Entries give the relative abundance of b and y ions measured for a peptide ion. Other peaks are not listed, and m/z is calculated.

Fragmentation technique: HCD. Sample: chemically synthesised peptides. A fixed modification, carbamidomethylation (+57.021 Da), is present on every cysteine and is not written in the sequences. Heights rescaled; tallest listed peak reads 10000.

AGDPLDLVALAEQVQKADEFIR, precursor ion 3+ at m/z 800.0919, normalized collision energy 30
- 809.433 (10000) y(14)++
- 973.023 (7832) y(17)++
- 858.968 (7822) y(15)++
- 915.510 (4646) y(16)++
- 682.341 (3772) b(7)
- 717.373 (3213) y(12)++
- 1029.565 (2849) y(18)++
- 244.093 (2734) b(3)
- 1078.092 (2727) y(19)++
- 773.915 (2722) y(13)++
- 750.378 (1632) y(6)
- 781.409 (1586) b(8)
- 569.257 (1492) b(6)
- 564.314 (1396) y(4)
- 341.146 (1379) b(4)
- 878.473 (1357) y(7)
- 1006.532 (1304) y(8)
- 454.230 (1263) b(5)
- 681.854 (1075) y(11)++
- 129.066 (1052) b(2)
- 175.119 (910) y(1)
- 1105.600 (874) y(9)
- 860.467 (865) b(17)++
- 1433.738 (701) y(12)
- 617.333 (662) y(10)++
- 435.271 (531) y(3)
- 852.446 (524) b(9)
- 679.341 (474) y(5)
- 1233.659 (458) y(10)
- 1362.701 (453) y(11)
- 439.740 (389) y(7)++
- 553.304 (320) y(9)++

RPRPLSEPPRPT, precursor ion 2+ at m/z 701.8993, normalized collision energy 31
- 567.325 (10000) y(5)
- 593.844 (5171) b(10)++
- 623.849 (4795) y(11)++
- 836.474 (4448) b(7)
- 254.161 (1689) b(2)
- 993.536 (1514) y(9)
- 1149.637 (890) y(10)
- 575.322 (865) y(10)++
- 642.370 (784) b(11)++
- 707.431 (650) b(6)
- 217.118 (610) y(2)

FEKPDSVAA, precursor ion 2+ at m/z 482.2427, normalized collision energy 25
- 803.393 (10000) b(7)
- 161.092 (7808) y(2)
- 704.325 (2563) b(6)
- 437.719 (2186) b(8)++
- 687.367 (2064) y(7)
- 874.430 (1971) b(8)
- 402.200 (1969) b(7)++
- 277.118 (1428) b(2)
- 816.410 (569) y(8)
- 559.272 (437) y(6)
- 617.293 (420) b(5)
- 405.213 (286) b(3)
- 352.666 (257) b(6)++
- 260.160 (108) y(3)
- 502.266 (22) b(4)

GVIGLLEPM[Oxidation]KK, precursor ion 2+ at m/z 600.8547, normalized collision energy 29
- 522.810 (10000) y(9)++
- 931.528 (8691) y(8)
- 761.423 (6968) y(6)
- 519.296 (6011) y(4)
- 466.268 (4497) y(8)++
- 327.203 (3816) b(4)
- 648.339 (3516) y(5)
- 440.287 (2295) b(5)
- 874.507 (2102) y(7)
- 1044.612 (1918) y(9)
- 157.097 (1542) b(2)
- 270.181 (1287) b(3)
- 437.757 (972) y(7)++
- 147.113 (690) y(1)
- 553.371 (660) b(6)
- 572.344 (602) y(10)++
- 275.208 (506) y(2)
- 682.413 (503) b(7)
- 381.215 (338) y(6)++
- 422.243 (165) y(3)
- 1054.597 (162) b(10)
- 926.502 (95) b(9)

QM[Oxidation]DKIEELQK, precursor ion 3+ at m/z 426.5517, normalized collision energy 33
- 147.113 (10000) y(1)
- 646.341 (9175) y(5)
- 517.298 (7822) y(4)
- 388.255 (7222) y(3)
- 275.171 (5518) y(2)
- 759.425 (3777) y(6)
- 501.777 (3689) y(8)++
- 444.263 (2156) y(7)++
- 575.295 (1055) y(9)++
- 519.223 (915) b(4)
- 391.128 (828) b(3)
- 276.101 (583) b(2)
- 566.271 (542) b(9)++
- 380.216 (501) y(6)++
- 194.631 (397) y(3)++
- 1003.477 (200) b(8)
- 890.392 (187) b(7)
- 445.700 (145) b(7)++
- 260.115 (117) b(4)++
- 887.520 (86) y(7)

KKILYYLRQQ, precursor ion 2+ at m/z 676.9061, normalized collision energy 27
- 1096.615 (10000) y(8)
- 983.531 (8896) y(7)
- 612.859 (8330) y(9)++
- 870.447 (8291) y(6)
- 370.281 (6084) b(3)
- 707.383 (5698) y(5)
- 257.197 (5635) b(2)
- 483.365 (3911) b(4)
- 646.429 (2542) b(5)
- 544.320 (2252) y(4)
- 431.236 (1959) y(3)
- 603.872 (1703) b(9)++
- 147.076 (1508) y(1)
- 1224.710 (1416) y(9)
- 809.492 (941) b(6)
- 922.576 (734) b(7)
- 275.135 (632) y(2)
- 1078.677 (603) b(8)
- 539.842 (426) b(8)++
- 1206.736 (185) b(9)
- 548.811 (98) y(8)++
- 435.727 (77) y(6)++

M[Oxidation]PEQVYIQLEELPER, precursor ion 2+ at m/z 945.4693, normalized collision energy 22
- 401.214 (10000) y(3)
- 1289.674 (8027) y(10)
- 1013.526 (6060) y(8)
- 601.265 (4827) b(5)
- 1126.610 (3281) y(9)
- 885.468 (3213) y(7)
- 772.384 (3030) y(6)
- 1388.742 (2991) y(11)
- 514.298 (2668) y(4)
- 877.412 (2556) b(7)
- 643.341 (2405) y(5)
- 1489.724 (2152) b(12)
- 245.095 (2024) b(2)
- 1516.801 (1991) y(12)
- 764.328 (1942) b(6)
- 502.197 (1881) b(4)
- 374.138 (1594) b(3)
- 1376.640 (1272) b(11)
- 1005.471 (1030) b(8)
- 823.425 (1024) y(13)++
- 1118.555 (1022) b(9)
- 175.119 (563) y(1)
- 871.952 (427) y(14)++
- 1247.598 (407) b(10)

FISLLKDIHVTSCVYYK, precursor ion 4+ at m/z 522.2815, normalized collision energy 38
- 310.176 (10000) y(2)
- 147.113 (9429) y(1)
- 473.239 (8203) y(3)
- 920.418 (5259) y(7)
- 261.160 (4321) b(2)
- 1019.487 (3215) y(8)
- 819.371 (2406) y(6)
- 534.316 (2389) b(9)++
- 572.308 (2246) y(4)
- 348.192 (2209) b(3)
- 817.482 (1665) b(7)
- 578.776 (1362) y(9)++
- 732.339 (1247) y(5)
- 1156.546 (1208) y(9)
- 634.374 (1114) b(11)++
- 930.566 (980) b(8)
- 813.421 (975) y(13)++
- 756.879 (834) y(12)++
- 583.850 (781) b(10)++
- 692.832 (701) y(11)++
- 635.318 (452) y(10)++
- 461.276 (437) b(4)
- 677.890 (397) b(12)++
- 1269.630 (328) y(10)
- 1067.625 (328) b(9)

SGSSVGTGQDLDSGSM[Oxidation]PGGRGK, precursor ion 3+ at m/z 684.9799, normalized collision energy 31
- 818.373 (10000) y(17)++
- 571.331 (2283) y(6)
- 739.339 (2076) y(15)++
- 867.907 (1797) y(18)++
- 789.862 (1593) y(16)++
- 949.452 (943) y(10)
- 145.061 (873) b(2)
- 911.423 (847) y(19)++
- 232.093 (627) b(3)
- 954.939 (487) y(20)++
- 1064.479 (439) y(11)
- 862.420 (427) y(9)
- 710.828 (425) y(14)++
- 589.285 (421) y(12)++
- 646.799 (343) y(13)++
- 286.169 (338) y(6)++
- 418.193 (262) b(5)

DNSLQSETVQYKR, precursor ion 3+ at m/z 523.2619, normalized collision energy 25
- 669.854 (10000) y(11)++
- 569.796 (9668) y(9)++
- 505.767 (6831) y(8)++
- 626.338 (4868) y(10)++
- 230.077 (3743) b(2)
- 317.109 (1486) b(3)
- 594.336 (702) y(4)
- 462.251 (623) y(7)++
- 397.730 (581) y(6)++
- 1010.527 (487) y(8)
- 794.452 (384) y(6)
- 466.277 (370) y(3)
- 175.119 (301) y(1)
- 430.193 (284) b(4)
- 693.404 (227) y(5)
- 347.206 (171) y(5)++
- 923.495 (166) y(7)
- 303.214 (150) y(2)
- 726.876 (144) y(12)++
- 297.672 (120) y(4)++
- 558.252 (91) b(5)
- 1138.585 (70) y(9)
- 233.642 (29) y(3)++
- 645.284 (21) b(6)

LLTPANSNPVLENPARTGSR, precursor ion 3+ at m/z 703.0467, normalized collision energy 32
- 890.458 (10000) y(17)++
- 227.175 (4656) b(2)
- 648.855 (3220) y(12)++
- 806.414 (2832) y(15)++
- 940.982 (2590) y(18)++
- 841.932 (1869) y(16)++
- 749.392 (1763) y(14)++
- 705.876 (1101) y(13)++
- 328.223 (842) b(3)
- 175.119 (616) y(1)
- 429.731 (323) y(8)++

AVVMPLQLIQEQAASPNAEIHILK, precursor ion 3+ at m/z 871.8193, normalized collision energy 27
- 1107.118 (10000) y(20)++
- 270.181 (8999) b(3)
- 171.113 (4465) b(2)
- 1034.599 (3633) y(9)
- 1172.638 (2329) y(21)++
- 1121.631 (2102) y(10)
- 1222.686 (1991) b(11)
- 517.803 (1843) y(9)++
- 1192.668 (1476) y(11)
- 1222.172 (1396) y(22)++
- 401.222 (1196) b(4)
- 561.319 (911) y(10)++
- 1263.706 (880) y(12)
- 510.340 (745) y(4)
- 938.020 (663) y(17)++
- 1002.050 (613) y(18)++
- 739.417 (488) b(7)
- 881.478 (468) y(16)++
- 1648.865 (448) y(15)
- 1391.764 (428) y(13)
- 260.197 (390) y(2)
- 623.424 (381) y(5)
- 823.504 (372) y(7)
- 1520.807 (371) y(14)
- 373.281 (356) y(3)
- 596.838 (352) y(11)++
- 824.936 (311) y(15)++
- 852.501 (258) b(8)
- 937.547 (255) y(8)
- 965.585 (239) b(9)
- 752.466 (228) y(6)
- 1761.949 (188) y(16)
- 632.356 (178) y(12)++
- 147.113 (153) y(1)
- 760.907 (137) y(14)++
- 611.359 (107) b(6)
- 498.274 (105) b(5)
- 1350.745 (72) b(12)

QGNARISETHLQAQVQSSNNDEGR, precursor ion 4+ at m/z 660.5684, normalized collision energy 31
- 767.890 (10000) b(14)++
- 878.360 (7852) y(8)
- 703.860 (4685) b(13)++
- 817.424 (4585) b(15)++
- 791.328 (3025) y(7)
- 590.253 (2656) y(5)
- 512.262 (2434) b(14)+++
- 704.296 (2313) y(6)
- 476.210 (1975) y(4)
- 668.342 (1830) b(12)++
- 361.183 (1696) y(3)
- 1006.418 (1433) y(9)
- 232.140 (1213) y(2)
- 881.453 (1024) b(16)++
- 547.771 (1016) b(10)++
- 469.576 (942) b(13)+++
- 760.363 (789) b(21)+++
- 175.119 (759) y(1)
- 604.313 (707) b(11)++
- 856.427 (602) b(8)
- 1207.618 (462) b(11)
- 396.168 (413) y(7)++
- 1105.487 (408) y(10)
- 352.652 (390) y(6)++
- 371.167 (289) b(4)
- 545.285 (283) b(15)+++
- 186.087 (270) b(2)